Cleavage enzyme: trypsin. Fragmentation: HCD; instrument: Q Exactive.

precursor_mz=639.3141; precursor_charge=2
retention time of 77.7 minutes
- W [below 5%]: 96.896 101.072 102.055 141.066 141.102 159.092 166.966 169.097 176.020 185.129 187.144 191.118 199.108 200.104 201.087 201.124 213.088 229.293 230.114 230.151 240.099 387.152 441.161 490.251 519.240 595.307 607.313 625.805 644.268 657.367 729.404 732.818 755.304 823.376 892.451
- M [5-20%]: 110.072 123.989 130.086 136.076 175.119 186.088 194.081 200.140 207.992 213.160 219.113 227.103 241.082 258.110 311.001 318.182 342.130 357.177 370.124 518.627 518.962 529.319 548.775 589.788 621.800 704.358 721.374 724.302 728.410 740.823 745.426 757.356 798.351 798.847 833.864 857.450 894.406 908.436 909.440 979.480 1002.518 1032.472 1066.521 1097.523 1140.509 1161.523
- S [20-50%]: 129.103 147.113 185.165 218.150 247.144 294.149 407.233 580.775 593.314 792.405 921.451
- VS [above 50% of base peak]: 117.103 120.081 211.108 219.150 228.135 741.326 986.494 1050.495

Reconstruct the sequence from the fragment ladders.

At charge 2+, a precursor m/z of 639.3141 gives a neutral mass of 1276.614 Da.

y series | from C-terminus | start H2O + H+ (19.018):
y1 147.113: +128.095 = K
y2 294.149: +147.036 = M(+15.99)
y3 407.233: +113.084 = L/I
y4 593.314: +186.081 = W
y5 721.374: +128.060 = Q
y6 792.405: +71.031 = A
y7 921.451: +129.046 = E
y8 1050.495: +129.044 = E
Delta (MH+ - last y): 227.13 = a gap that fits A + R, or L/I + N, or Q + V (order open)

b fragments, read from the N-terminus, starting with one proton (1.007):
b2 228.135: +227.128 = a gap that fits A + R, or L/I + N, or Q + V (order open)
b3 357.177: +129.042 = E

Together the steps give [227.128]EEAQWLM[Oxidation]K, with each open stretch written as its mass. Each L may be isoleucine.

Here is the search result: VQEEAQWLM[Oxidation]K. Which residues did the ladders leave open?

Gap 227.128 -> VQ (227.127)
The whole peptide comes to 1276.612 Da, against 1276.614 measured.

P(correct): 99%
Explained peaks:
b2: 228.135
y8: 1050.495
b2-NH3: 211.108
y8-CH4SO: 986.494
y1-H2O: 129.103
y2: 294.149
y1: 147.113
y9-H2O++: 580.775
y4: 593.314
y7: 921.451
y3: 407.233
y6: 792.405
y1-NH3: 130.086
b3: 357.177
y9-NH3: 1161.523
y7-CH4SO: 857.450
y5: 721.374
y6-CH4SO: 728.410
a2: 200.140
Imm-Q: 101.072
Imm-W: 159.092
Imm-E: 102.055
internal QEE: 387.152
p-CH4SO++: 607.313
y2-CH4SO: 230.151